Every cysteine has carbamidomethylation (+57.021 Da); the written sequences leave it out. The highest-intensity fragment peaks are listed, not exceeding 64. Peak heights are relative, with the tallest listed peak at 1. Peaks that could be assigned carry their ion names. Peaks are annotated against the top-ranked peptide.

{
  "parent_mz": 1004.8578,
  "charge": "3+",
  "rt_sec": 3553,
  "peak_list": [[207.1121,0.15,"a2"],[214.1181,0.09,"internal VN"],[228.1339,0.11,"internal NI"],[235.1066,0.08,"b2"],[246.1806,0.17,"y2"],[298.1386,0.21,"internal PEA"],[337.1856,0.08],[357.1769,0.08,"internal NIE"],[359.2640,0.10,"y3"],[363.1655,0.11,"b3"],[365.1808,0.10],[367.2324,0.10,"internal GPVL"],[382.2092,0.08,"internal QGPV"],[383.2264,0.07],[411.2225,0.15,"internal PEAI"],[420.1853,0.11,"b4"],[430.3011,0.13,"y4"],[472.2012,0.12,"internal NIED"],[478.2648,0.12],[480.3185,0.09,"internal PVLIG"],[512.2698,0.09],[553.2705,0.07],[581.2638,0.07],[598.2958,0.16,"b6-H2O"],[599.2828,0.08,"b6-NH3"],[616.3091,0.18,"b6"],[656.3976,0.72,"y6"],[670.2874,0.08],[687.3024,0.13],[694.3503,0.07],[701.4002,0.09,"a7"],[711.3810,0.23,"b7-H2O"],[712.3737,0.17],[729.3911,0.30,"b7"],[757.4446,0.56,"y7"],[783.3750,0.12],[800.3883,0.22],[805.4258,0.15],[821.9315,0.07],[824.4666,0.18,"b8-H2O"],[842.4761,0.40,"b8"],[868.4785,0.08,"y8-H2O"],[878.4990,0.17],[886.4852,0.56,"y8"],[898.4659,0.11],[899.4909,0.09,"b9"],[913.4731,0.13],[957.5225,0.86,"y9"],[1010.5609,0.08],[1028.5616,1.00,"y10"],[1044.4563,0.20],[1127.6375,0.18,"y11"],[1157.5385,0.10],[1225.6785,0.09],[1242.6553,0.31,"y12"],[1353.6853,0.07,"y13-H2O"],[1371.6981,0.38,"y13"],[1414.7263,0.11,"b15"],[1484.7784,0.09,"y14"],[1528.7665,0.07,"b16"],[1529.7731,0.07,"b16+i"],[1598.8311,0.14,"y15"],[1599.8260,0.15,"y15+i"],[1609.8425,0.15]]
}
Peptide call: SFQGPVLIGSSQGGVNIEDVAAETPEAIVK (confident, 99%)
Calculated monoisotopic mass: 3011.5451 Da | Protein: Succinate--CoA ligase [ADP-forming] subunit beta, mitochondrial (SUCLA2, A0A8C0SHA5) | Position in protein: 324-353 | Neutral mass: 3011.552 Da | Order not shown by the fragments: S1-F2, P5-V6, S10-V15, P25-E26, V29-K30

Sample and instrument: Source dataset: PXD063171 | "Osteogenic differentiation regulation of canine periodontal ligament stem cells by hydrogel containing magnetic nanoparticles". Taxon: Canis lupus lupus. Recorded for this sample: material: periodontal ligament stem cells. The proteins were cleaved with trypsin. Mass spectrometer used: Q Exactive.